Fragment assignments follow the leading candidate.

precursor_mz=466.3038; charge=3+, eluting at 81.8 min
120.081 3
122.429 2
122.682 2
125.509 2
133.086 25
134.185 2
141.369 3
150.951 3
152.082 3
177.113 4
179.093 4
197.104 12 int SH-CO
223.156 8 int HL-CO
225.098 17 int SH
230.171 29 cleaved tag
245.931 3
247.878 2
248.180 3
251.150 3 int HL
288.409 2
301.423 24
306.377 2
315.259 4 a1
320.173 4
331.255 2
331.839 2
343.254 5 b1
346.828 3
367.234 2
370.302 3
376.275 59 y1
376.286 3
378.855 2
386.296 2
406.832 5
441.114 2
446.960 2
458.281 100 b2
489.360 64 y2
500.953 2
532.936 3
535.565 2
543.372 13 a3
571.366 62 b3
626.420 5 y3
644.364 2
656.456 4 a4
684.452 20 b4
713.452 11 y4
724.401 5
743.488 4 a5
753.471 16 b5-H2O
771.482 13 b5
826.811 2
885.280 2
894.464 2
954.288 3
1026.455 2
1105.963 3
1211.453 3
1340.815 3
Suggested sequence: (+229.16)-LDLISHLK(+229.16) (99%)
Modified residues: a TMT 6/10/11-plex tag on the N-terminus and a TMT 6/10/11-plex tag on K8 | Chemical formula: C59[13C]8H115N13[15N]2O16 | Theoretical neutral mass: 1395.8855 Da | Error: +2.9 ppm | From protein: Zinc finger with KRAB and SCAN domains 16 (Zkscan16, A2ALW2) | Residues: 216-223 | Species: Mus musculus | Order not fixed by the main ion series: none

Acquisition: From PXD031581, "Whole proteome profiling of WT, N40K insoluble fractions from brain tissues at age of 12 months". Source organism: Mus musculus. Sample conditions: run type: fraction series; material: hippocampus; time: 12 months of age; extract: RIPA-insoluble fraction (8 M urea, 2% SDS); tmt mix: wild type and N40K transgenic; fraction: 35. Protease used: trypsin. Recorded with HCD fragmentation (instrument: Q Exactive HF).